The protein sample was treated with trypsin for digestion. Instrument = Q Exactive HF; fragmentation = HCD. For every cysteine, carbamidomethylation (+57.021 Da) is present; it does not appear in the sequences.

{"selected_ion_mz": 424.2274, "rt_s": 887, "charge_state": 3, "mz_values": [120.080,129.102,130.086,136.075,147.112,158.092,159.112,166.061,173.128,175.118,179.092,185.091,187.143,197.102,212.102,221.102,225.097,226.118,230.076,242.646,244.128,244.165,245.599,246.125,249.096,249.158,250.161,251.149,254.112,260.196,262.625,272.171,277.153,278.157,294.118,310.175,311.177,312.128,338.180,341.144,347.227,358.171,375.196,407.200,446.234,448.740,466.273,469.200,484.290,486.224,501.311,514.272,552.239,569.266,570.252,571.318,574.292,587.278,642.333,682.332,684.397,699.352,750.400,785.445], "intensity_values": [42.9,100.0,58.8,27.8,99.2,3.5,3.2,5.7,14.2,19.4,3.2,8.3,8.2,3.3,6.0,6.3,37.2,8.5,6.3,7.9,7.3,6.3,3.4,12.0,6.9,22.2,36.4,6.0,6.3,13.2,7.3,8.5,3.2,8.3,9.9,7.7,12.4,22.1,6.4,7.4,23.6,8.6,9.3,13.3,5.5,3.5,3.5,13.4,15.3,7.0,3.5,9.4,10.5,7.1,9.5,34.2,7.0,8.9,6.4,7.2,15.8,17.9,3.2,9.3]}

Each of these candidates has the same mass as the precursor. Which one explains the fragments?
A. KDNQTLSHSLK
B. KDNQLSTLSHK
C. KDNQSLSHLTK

Answer A: KDNQTLSHSLK.

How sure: 99%
Interpreted peaks: 147.112 (y(1)), 260.196 (y(2)), 347.227 (y(3)), 484.290 (y(4)), 242.646 (y(4)²⁺), 571.318 (y(5)), 684.397 (y(6)), 785.445 (y(7)), 514.272 (y(9)²⁺), 244.128 (b(2)), 358.171 (b(3)), 486.224 (b(4)), 587.278 (b(5)), 129.102 (y(1)-H2O), 130.086 (y(1)-NH3), 466.273 (y(4)-H2O), 277.153 (y(5)-H2O²⁺), 448.740 (y(8)-NH3²⁺), 226.118 (b(2)-H2O), 341.144 (b(3)-NH3), 469.200 (b(4)-NH3), 569.266 (b(5)-H2O), 570.252 (b(5)-NH3), 197.102 (int. SH-CO), 225.097 (int. SH), 230.076 (int. DN), 294.118 (int. SHS-H2O), 312.128 (int. SHS), 338.180 (int. LSH)